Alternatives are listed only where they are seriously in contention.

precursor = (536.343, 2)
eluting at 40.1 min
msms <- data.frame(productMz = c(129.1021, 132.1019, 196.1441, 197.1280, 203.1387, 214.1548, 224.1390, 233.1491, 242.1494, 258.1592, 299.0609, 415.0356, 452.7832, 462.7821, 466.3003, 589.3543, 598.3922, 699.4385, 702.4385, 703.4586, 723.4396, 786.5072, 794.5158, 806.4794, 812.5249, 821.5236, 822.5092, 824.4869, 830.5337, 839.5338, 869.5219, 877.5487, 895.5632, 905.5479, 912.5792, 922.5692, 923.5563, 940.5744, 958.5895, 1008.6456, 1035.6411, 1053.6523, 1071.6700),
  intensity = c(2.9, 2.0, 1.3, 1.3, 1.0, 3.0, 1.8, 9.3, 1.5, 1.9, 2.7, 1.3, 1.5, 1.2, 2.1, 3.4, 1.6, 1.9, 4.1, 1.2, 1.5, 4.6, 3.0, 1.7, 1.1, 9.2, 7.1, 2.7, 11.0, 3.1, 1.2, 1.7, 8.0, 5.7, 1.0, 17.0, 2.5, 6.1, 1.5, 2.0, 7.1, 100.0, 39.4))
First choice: QLKIKEVTL
Assignment confidence: confident
Close rivals: none in contention
Calculated monoisotopic mass: 1070.6699 Da
Matched intensity: 44%
Backbone bonds with an ion: 5 of 8
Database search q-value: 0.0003
Protein match: Cell division control protein 6 homolog (CDC6, Q99741)
Taxon: Homo sapiens
Precursor neutral mass: 1070.671 Da
Residues whose order the peaks leave open: Q1-L2, K5-V7
Fragment matches: y1 +L 132.1019; y2 +T 233.1491; y5 +KEV 589.3543; y6 +I 702.4385; y7 +K 830.5337; b2 +QL 242.1494; b7 839.5338; b8 +T 940.5744; y7-H2O 812.5249; b2-H2O 224.1390; b4-NH3 466.3003; b6-NH3 723.4396; b7-H2O 821.5236; b7-NH3 822.5092; b8-H2O 922.5692; b8-NH3 923.5563; a2 214.1548; p 1071.6700

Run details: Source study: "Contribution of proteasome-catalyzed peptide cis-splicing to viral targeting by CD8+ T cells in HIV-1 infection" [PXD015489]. Sample species: Homo sapiens. The experiment did not involve protease digestion of the sample. Measured on Orbitrap Fusion Lumos.